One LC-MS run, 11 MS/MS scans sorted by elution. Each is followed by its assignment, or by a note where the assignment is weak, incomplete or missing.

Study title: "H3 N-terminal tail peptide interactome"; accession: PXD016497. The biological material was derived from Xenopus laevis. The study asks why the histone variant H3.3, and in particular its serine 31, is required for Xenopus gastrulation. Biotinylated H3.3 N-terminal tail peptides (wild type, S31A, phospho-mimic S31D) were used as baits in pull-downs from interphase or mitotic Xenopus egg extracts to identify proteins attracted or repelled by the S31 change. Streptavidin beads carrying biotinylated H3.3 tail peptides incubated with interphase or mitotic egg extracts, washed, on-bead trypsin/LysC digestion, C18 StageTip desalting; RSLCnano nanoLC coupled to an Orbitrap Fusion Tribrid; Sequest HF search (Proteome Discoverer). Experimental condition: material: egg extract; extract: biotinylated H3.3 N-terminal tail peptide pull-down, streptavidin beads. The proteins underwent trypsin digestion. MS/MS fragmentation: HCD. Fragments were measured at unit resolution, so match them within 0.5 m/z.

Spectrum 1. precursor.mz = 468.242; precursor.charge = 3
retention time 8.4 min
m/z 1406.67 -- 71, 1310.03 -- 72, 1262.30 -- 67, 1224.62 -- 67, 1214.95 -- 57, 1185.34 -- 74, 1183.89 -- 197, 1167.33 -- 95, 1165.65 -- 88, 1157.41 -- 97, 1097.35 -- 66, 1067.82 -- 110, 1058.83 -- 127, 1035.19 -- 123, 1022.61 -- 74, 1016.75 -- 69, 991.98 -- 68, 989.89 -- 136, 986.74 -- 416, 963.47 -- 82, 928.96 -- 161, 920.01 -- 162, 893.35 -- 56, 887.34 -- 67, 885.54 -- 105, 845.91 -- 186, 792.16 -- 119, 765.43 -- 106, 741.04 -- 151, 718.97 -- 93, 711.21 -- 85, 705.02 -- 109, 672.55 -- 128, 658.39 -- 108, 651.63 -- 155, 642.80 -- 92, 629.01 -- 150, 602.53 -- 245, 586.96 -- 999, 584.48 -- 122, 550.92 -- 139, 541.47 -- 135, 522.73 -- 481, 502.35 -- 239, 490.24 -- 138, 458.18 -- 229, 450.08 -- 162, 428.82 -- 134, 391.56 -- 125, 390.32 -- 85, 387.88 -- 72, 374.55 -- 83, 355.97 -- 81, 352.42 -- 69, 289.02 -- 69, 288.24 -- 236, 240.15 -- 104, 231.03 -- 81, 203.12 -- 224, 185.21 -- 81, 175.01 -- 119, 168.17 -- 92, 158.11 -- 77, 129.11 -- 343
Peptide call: TEKENPMRELR
Assignment confidence: 0.99
Matched intensity: 29%; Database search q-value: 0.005
What each peak is:
y2 +LR	288.24
y8(2+)	522.73
y9(2+) +K	586.96
y10(2+) +E	651.63
b5	602.53
b8 +PMR	986.74
b5-18	584.48

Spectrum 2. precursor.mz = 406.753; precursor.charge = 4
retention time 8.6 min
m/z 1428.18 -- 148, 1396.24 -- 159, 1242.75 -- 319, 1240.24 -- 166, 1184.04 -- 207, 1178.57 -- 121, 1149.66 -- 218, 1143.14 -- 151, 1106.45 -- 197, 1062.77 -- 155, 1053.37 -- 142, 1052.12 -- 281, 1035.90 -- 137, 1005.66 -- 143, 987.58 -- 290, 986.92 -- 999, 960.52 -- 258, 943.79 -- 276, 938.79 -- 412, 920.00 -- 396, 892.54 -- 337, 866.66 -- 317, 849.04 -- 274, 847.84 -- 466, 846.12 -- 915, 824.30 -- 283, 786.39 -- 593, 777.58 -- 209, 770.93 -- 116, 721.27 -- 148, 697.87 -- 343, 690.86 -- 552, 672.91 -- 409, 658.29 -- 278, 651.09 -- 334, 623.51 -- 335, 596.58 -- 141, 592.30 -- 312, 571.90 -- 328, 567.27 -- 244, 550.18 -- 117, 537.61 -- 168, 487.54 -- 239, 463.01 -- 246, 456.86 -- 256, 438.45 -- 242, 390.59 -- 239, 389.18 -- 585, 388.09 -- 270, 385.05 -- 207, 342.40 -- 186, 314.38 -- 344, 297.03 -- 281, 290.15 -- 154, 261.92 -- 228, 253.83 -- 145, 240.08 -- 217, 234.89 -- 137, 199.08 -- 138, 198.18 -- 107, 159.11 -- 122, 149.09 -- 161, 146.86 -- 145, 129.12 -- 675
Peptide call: not identified

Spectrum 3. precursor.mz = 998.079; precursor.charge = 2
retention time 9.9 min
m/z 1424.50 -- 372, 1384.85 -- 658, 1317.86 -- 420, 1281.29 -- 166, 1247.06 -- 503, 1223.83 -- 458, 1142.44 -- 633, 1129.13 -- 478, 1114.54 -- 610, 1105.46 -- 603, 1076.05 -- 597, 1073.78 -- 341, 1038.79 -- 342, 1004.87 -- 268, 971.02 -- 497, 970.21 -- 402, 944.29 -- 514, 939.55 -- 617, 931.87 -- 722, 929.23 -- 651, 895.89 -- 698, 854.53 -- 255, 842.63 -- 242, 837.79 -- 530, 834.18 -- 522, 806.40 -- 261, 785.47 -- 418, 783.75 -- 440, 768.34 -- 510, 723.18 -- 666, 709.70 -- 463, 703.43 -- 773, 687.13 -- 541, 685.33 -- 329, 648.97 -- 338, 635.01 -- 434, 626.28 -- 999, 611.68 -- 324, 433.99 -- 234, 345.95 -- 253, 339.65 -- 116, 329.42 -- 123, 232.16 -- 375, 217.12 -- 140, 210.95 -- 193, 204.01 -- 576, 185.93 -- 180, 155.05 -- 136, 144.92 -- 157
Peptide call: none found

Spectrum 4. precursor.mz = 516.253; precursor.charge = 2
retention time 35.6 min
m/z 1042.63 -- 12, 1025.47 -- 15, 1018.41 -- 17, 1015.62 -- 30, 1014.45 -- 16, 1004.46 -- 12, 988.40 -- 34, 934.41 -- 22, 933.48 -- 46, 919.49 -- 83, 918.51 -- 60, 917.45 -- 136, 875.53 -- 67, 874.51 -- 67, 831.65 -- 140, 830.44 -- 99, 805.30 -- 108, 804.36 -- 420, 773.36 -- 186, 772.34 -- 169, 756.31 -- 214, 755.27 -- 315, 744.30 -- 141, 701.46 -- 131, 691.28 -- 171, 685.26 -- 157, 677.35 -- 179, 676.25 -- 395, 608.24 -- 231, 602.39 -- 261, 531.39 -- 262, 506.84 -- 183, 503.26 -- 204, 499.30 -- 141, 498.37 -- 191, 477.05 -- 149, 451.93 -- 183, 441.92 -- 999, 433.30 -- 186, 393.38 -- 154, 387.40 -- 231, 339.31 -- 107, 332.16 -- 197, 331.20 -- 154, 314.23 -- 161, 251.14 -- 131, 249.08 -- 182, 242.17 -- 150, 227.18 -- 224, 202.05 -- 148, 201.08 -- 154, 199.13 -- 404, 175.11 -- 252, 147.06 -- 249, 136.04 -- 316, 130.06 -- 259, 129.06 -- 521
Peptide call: no reliable match

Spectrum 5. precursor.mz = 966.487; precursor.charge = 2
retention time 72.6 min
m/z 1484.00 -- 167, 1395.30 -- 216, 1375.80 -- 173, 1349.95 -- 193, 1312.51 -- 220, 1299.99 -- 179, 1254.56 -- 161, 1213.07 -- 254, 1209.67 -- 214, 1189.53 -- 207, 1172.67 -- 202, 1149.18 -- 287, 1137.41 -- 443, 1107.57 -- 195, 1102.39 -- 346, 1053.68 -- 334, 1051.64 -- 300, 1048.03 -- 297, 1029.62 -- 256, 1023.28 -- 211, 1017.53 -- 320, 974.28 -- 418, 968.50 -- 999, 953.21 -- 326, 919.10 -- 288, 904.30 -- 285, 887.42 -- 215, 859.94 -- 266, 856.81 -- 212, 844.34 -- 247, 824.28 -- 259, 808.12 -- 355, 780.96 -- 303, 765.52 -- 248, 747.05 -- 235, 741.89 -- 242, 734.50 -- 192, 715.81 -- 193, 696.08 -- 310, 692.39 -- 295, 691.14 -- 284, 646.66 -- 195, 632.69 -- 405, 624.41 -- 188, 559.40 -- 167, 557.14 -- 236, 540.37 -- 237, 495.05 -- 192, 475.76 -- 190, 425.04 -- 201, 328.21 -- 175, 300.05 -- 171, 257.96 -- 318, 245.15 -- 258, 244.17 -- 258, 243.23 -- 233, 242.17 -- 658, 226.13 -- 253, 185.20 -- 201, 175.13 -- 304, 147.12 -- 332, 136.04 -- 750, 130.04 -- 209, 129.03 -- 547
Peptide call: no reliable match

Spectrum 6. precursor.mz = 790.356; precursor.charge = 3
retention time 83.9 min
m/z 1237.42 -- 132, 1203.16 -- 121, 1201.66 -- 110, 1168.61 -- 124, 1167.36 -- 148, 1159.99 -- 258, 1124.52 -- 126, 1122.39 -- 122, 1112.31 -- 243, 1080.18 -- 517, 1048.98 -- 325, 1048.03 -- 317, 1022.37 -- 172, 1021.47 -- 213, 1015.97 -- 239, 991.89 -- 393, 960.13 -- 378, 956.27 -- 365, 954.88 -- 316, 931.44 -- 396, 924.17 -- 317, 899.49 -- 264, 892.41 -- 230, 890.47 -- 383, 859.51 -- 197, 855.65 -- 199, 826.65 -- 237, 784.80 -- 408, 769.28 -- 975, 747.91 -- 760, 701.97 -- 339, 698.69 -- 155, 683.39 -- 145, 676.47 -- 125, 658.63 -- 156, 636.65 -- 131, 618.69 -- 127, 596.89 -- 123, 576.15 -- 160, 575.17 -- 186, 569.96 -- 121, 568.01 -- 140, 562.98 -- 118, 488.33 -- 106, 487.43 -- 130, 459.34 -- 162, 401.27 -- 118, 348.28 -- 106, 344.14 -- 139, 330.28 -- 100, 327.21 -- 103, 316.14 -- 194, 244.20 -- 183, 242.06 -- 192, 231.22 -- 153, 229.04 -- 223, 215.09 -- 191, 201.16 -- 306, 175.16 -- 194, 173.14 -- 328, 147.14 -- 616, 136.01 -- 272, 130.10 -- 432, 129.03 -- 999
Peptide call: unidentified

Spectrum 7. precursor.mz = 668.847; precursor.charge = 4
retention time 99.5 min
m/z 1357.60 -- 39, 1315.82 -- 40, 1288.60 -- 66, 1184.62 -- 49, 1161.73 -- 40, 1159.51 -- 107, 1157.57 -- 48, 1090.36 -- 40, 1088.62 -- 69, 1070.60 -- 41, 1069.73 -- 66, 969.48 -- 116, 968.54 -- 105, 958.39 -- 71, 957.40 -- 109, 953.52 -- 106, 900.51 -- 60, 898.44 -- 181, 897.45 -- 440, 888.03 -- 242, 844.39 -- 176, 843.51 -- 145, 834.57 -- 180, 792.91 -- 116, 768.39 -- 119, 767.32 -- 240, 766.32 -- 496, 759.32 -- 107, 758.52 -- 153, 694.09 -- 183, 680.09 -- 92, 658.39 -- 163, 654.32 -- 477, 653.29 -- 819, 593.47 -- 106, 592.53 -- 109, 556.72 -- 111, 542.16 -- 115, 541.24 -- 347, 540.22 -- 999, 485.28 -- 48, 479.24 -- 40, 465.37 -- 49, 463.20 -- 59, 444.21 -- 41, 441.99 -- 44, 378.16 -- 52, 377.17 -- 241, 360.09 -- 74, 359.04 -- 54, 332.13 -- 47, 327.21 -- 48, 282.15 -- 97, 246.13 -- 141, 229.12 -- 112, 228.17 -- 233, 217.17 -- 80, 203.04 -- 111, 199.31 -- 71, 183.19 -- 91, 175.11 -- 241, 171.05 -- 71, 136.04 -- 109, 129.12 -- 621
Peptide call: unassigned

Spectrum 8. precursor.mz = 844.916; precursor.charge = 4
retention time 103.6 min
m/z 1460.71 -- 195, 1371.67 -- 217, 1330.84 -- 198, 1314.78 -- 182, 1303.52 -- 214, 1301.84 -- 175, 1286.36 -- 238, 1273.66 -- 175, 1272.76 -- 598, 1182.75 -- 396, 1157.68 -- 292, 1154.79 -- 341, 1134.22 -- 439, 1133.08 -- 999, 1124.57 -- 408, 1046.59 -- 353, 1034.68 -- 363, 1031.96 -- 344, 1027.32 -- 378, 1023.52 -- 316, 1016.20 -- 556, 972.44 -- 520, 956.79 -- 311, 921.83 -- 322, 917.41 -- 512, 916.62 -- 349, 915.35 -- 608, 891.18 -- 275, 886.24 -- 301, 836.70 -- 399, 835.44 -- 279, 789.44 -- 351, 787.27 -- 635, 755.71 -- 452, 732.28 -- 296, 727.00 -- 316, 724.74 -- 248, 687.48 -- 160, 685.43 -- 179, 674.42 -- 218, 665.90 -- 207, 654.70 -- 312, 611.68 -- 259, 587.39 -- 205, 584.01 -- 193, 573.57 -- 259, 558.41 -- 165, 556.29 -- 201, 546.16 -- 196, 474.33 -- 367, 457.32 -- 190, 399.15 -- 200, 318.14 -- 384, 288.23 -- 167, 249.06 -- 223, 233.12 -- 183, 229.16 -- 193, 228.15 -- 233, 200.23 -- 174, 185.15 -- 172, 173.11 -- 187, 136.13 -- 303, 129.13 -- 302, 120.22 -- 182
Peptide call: unknown

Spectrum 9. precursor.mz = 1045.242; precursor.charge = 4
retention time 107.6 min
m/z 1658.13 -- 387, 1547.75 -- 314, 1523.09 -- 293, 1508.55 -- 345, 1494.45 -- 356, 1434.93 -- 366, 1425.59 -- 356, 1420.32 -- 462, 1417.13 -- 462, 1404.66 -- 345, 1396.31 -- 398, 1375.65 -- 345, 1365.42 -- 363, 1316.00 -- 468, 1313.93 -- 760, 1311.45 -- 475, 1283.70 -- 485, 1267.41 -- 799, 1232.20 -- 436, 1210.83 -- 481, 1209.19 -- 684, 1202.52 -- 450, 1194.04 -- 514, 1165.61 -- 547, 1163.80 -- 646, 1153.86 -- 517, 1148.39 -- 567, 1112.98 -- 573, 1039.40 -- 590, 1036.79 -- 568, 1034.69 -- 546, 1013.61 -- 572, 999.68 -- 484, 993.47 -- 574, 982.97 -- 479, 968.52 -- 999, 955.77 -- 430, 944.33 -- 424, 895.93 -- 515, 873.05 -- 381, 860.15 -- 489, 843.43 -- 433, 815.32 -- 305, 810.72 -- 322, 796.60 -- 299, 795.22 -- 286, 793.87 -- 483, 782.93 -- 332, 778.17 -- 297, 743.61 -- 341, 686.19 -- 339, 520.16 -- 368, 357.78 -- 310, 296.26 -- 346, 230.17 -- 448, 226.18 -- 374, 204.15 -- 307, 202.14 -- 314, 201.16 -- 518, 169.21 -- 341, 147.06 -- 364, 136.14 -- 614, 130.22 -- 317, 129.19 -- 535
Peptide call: unidentified

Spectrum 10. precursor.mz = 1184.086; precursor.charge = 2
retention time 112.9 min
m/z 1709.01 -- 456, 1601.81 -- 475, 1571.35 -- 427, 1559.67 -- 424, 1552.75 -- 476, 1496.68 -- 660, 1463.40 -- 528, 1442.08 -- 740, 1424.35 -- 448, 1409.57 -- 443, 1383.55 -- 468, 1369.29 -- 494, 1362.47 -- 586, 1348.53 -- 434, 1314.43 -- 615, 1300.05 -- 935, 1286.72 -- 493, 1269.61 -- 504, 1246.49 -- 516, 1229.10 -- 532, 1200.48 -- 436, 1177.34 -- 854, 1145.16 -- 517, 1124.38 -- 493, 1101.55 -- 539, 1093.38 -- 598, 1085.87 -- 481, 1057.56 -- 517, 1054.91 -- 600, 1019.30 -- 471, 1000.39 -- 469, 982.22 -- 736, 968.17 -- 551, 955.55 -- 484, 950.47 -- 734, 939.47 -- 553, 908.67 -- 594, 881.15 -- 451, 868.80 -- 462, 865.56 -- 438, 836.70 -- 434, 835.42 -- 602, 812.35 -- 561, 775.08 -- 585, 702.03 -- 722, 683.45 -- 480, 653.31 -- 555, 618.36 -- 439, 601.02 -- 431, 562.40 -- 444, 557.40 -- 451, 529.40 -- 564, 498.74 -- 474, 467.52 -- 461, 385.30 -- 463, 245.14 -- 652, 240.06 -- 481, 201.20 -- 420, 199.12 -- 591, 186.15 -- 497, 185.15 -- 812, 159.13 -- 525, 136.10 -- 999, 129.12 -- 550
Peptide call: no confident match

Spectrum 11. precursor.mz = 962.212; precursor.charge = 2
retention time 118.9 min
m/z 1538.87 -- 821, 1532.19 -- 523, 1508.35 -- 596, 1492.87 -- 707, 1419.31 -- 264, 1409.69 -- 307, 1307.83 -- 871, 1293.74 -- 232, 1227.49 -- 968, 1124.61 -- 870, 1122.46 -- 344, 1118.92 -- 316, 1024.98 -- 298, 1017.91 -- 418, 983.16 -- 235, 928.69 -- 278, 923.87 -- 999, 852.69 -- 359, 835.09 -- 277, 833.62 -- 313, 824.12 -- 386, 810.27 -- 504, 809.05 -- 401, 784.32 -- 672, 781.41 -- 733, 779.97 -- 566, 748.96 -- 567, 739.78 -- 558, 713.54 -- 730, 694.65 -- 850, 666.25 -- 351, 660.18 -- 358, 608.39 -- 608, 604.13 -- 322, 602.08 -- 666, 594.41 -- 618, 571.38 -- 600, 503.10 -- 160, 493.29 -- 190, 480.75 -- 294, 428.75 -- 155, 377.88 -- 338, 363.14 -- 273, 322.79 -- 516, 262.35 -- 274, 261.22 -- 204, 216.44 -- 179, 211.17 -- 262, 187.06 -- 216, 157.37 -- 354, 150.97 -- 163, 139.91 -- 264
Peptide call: no confident match